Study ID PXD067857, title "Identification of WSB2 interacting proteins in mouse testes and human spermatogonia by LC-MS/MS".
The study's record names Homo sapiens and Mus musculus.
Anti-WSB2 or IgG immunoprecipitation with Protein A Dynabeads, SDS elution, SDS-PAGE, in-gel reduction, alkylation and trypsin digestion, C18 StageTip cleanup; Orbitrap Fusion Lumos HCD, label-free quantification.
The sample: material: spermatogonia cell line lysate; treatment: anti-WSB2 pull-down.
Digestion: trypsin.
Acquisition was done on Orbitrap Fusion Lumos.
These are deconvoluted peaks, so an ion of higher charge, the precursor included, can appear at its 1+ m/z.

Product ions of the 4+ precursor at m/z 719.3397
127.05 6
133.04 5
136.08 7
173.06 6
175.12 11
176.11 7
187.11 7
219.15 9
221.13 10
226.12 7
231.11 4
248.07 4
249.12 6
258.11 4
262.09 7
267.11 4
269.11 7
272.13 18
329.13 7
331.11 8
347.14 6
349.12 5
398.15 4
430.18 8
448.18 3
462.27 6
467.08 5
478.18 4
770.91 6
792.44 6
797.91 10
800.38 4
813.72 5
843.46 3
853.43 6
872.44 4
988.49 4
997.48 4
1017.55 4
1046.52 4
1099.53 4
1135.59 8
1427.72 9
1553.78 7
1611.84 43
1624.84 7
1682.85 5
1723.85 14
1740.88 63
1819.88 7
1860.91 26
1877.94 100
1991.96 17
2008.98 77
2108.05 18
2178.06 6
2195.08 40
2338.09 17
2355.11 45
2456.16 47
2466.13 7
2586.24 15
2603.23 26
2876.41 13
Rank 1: GDVFTC[Carbamidomethyl]SVMHEALH[Carbamidomethyl]NHYTQKSISR - less likely or GDVFTC[Carbamidomethyl]SVMHEALHNH[Carbamidomethyl]YTQKSISR - less likely or GDVFTC[Carbamidomethyl]SVMHEALHNHYTQK[Carbamidomethyl]SISR - less likely
Matched peaks for the leading candidate:
  133.04 imm. C(cam)
  136.08 imm. Y
  173.06 b2
  175.12 y1
  187.11 SV internal
  221.13 FT-CO internal
  231.11 FT-H2O internal
  248.07 C[Carbamidomethyl]S internal
  249.12 FT internal
  262.09 TC[Carbamidomethyl] internal
  267.11 HE internal
  269.11 MH internal
  272.13 b3
  329.13 C[Carbamidomethyl]SV-H2O internal
  331.11 TC[Carbamidomethyl]S-H2O internal
  347.14 C[Carbamidomethyl]SV internal
  349.12 TC[Carbamidomethyl]S internal
  398.15 MHE internal
  448.18 TC[Carbamidomethyl]SV internal
  462.27 y4
  478.18 C[Carbamidomethyl]SVM internal
  770.91 y12++
  797.91 y13-NH3++
  1427.72 y11
  1611.84 y13
  1723.85 y14-NH3
  1740.88 y14
  1860.91 y15-NH3
  1877.94 y15
  1991.96 y16-NH3
  2008.98 y16
  2108.05 y17
  2178.06 y18-NH3
  2195.08 y18
  2338.09 y19-NH3
  2355.11 y19
  2456.16 y20
  2603.23 y21